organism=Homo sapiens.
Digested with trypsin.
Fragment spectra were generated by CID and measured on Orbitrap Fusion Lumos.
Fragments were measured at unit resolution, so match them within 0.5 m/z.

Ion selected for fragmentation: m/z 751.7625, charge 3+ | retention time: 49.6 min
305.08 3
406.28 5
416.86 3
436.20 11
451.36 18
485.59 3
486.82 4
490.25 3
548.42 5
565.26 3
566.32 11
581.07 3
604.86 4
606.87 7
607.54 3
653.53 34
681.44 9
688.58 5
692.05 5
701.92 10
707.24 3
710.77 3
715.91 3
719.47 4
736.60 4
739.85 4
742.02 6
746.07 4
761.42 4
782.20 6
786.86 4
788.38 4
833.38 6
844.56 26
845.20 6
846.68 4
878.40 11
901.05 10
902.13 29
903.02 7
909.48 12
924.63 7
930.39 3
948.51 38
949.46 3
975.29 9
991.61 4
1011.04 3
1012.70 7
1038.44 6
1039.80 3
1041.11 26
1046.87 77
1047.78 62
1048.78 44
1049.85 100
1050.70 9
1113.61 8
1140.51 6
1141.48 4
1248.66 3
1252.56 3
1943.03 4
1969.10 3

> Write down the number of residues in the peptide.
11 residues in total.

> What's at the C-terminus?
K, that is, lysine.

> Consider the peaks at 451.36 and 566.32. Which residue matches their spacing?
The gap comes to 114.96. The residue that fits is aspartate (D), residue mass 115.03.

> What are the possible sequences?
(+304.21)-MQQSVYVK(+304.21)DDK(+304.21)
Probability: 99%

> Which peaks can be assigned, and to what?
436.20: b1; 451.36: y1; 566.32: y2; 681.44: y3; 688.58: y6^2; 761.42: b4-H2O; 786.86: b8^2; 844.56: b9^2; 878.40: b5; 902.13: b10^2; 909.48: y10^2; 1113.61: y4; 1140.51: b7; 1141.48: b7+i

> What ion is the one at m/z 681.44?
m/z: 681.44 | Ion: y3 | Description: the last 3 residues (DDK), charge 1+